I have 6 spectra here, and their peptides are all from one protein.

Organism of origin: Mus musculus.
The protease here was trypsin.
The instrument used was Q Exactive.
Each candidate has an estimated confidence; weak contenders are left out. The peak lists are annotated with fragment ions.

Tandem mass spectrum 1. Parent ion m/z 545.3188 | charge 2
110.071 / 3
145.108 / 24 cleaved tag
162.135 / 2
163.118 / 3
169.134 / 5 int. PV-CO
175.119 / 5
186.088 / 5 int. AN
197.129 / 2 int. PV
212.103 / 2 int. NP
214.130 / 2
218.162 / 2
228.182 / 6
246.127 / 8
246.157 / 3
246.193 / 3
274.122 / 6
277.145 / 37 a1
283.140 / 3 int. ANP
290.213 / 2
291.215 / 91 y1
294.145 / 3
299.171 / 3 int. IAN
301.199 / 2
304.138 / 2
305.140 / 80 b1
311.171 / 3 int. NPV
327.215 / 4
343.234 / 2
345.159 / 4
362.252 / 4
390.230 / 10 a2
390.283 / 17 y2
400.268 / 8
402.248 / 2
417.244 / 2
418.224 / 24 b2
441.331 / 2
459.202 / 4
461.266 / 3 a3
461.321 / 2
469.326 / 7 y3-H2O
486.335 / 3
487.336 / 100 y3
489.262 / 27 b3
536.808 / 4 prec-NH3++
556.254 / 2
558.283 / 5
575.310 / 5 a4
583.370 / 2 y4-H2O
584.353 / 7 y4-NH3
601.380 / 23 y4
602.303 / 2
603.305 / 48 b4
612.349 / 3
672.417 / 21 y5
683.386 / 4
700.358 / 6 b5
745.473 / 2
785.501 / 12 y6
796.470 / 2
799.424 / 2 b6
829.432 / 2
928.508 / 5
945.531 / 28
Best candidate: (+144.10)-C(+57.02)IANPVK(+144.10)
Estimated confidence: 99%

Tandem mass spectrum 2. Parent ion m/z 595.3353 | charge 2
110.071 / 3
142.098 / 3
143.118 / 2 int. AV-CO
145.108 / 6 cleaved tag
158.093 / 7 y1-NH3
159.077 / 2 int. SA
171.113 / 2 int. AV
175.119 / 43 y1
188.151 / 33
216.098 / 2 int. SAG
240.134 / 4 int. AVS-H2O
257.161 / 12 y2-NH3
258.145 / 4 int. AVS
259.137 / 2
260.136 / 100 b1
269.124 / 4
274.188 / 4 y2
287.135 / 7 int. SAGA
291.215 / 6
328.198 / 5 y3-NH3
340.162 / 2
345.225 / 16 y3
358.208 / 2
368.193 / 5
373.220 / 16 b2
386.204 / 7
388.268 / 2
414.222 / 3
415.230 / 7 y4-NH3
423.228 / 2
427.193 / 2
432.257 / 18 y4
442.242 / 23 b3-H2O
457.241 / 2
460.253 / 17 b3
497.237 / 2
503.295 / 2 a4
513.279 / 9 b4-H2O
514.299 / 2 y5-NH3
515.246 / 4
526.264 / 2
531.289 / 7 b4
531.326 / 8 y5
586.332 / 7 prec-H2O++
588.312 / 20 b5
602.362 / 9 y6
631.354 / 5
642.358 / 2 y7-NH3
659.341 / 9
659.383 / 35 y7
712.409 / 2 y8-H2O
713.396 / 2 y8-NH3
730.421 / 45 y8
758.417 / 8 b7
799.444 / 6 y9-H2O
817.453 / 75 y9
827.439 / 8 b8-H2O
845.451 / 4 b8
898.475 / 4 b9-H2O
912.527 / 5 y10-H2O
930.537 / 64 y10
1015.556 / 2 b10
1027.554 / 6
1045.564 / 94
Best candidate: (+144.10)-DLSAGAVSAVR
Estimated confidence: 99%

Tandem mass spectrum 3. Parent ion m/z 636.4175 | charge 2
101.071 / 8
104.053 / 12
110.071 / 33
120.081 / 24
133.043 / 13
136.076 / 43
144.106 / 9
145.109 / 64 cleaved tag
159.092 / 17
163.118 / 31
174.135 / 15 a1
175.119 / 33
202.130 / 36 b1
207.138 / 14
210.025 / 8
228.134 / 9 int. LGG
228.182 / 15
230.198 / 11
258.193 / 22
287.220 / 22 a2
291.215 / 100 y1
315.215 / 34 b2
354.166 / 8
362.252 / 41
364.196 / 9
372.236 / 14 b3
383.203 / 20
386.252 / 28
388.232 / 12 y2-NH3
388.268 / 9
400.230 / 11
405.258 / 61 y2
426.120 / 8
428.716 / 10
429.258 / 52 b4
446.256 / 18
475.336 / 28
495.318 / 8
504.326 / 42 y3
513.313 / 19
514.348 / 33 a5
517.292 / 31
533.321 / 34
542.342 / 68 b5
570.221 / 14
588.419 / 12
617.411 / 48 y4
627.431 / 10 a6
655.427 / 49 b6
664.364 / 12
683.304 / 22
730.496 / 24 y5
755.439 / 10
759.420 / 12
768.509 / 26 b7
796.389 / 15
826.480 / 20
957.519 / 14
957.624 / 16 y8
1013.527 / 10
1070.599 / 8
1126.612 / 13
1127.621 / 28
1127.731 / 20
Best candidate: (+144.10)-GLGGLILVNK(+144.10)
Estimated confidence: 99%

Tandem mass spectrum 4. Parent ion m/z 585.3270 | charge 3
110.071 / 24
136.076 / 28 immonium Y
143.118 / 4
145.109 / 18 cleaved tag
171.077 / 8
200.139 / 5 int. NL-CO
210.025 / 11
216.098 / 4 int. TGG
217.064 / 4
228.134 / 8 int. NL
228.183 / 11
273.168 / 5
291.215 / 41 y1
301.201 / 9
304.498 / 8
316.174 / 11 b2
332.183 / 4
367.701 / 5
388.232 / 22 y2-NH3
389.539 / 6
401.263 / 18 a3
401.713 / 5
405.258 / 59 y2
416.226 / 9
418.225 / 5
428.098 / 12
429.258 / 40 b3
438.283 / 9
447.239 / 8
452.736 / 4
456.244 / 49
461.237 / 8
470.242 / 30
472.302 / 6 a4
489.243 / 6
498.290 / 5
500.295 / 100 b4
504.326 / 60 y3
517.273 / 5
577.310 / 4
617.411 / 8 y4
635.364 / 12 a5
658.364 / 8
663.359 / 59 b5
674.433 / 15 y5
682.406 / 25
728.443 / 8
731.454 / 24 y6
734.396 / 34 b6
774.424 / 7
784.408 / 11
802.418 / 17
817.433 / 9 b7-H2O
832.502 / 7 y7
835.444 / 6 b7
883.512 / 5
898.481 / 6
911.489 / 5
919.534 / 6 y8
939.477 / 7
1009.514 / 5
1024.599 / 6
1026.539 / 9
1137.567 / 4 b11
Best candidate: (+144.10)-GNLAYATSTGGIVNK(+144.10)
Estimated confidence: 99%

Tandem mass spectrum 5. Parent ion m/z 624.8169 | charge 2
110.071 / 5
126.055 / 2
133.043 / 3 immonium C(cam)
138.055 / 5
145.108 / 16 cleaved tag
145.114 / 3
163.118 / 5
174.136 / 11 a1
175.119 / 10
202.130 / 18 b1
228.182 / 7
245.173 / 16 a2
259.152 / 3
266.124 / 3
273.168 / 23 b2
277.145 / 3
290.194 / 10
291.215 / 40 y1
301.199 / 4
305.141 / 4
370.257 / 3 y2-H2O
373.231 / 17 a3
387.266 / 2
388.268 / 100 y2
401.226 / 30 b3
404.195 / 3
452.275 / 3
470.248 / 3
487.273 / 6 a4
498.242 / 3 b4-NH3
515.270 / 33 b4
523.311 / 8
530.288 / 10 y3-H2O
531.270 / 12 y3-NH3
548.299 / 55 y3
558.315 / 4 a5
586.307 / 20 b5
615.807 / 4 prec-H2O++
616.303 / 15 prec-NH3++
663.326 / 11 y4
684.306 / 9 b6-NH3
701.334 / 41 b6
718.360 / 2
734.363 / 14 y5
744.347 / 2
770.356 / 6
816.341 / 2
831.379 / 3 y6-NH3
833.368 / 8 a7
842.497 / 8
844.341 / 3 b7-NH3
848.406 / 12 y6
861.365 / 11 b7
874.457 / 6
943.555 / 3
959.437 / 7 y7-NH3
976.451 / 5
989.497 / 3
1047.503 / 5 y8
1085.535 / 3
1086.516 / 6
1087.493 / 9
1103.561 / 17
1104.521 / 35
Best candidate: (+144.10)-GAQNADC(+57.02)PK(+144.10)
Estimated confidence: 99%

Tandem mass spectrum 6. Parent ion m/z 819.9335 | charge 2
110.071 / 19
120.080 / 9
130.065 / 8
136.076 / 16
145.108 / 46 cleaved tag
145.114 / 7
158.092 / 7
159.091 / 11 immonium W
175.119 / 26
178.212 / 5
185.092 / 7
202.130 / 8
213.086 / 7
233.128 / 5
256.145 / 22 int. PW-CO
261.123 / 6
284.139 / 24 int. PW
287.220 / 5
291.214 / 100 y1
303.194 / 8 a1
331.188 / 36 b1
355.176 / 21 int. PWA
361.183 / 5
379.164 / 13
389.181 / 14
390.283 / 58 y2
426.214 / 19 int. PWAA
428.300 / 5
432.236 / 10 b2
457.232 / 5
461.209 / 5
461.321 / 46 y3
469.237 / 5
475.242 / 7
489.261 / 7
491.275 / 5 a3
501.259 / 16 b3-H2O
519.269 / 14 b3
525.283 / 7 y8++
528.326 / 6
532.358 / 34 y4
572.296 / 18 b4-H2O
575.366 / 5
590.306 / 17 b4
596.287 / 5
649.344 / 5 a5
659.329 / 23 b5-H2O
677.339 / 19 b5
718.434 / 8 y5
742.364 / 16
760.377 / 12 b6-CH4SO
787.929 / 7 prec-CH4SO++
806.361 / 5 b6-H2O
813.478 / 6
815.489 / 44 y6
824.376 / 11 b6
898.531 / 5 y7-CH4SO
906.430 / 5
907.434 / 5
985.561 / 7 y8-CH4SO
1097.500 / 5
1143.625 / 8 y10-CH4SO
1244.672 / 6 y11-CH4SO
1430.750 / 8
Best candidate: (+144.10)-WTSASM(+15.99)PWAAVK(+144.10)
Estimated confidence: 99%

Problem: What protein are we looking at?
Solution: Isoaspartyl peptidase/L-asparaginase (Asrgl1, Q8C0M9).

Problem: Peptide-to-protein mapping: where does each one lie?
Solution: DLSAGAVSAVR (103-113), CIANPVK (114-120), GAQNADCPK (173-181), GNLAYATSTGGIVNK (195-209), GLGGLILVNK (278-287), WTSASMPWAAVK (295-306).

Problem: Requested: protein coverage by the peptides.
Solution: The coverage comes to 64 of 326 residues, or 20%.